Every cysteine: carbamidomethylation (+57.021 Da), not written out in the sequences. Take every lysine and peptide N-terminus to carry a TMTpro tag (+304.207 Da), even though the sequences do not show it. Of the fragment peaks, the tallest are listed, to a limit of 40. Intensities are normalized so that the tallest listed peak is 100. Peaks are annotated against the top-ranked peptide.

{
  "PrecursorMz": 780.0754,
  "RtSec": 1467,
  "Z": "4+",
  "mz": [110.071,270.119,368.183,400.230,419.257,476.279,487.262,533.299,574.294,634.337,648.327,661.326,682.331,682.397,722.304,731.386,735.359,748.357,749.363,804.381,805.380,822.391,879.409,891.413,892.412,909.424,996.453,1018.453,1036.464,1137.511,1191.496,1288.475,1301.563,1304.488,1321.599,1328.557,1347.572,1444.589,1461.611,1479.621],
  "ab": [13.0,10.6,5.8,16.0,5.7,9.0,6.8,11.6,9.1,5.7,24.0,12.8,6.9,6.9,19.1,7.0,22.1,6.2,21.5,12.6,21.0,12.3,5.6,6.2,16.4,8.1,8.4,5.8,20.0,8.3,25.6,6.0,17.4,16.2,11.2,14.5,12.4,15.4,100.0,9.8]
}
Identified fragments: y4 = 400.230, y5 +S = 487.262, y6 +S = 574.294, y7 +S = 661.326, y8 +S = 748.357, y9 +G = 805.380, y10 +S = 892.412, y12 +GS = 1036.464, y13 +T = 1137.511, b2 +GG = 419.257, b3 +G = 476.279, b4 +G = 533.299, b5 +N[+0.9840] = 648.327, b6 +S = 735.359, b7 +S = 822.391, b8 +S = 909.424, b9 +S = 996.453, y12-H2O = 1018.453, b7-H2O = 804.381, b8-H2O = 891.413
Plausible peptides:
#1 GGGGN[+0.9840]SSSSGSGSGSGSGSPS[+79.9663]TGSSGSSSSPGAR	highly likely, 90%
Modifications: deamidation on N5 and phosphorylation on S21; Elemental formula: C107[13C]7H187N38[15N]2O60P; Calculated monoisotopic mass: 3116.2724 Da; Precursor error: +0.0 ppm; Bond coverage: 17 of 33; Protein match: Aspartyl/asparaginyl beta-hydroxylase (Asph, Q8BSY0); Residues: 9-42

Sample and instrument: The sample derives from Mus musculus. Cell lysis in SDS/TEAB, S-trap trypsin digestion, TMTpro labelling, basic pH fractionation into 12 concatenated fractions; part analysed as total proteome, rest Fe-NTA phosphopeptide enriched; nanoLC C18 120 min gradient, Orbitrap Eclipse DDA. Sample conditions: material: chondrocytes; extract: phosphopeptide enriched (Fe-NTA); fraction: 05. Protein digestion was performed with trypsin.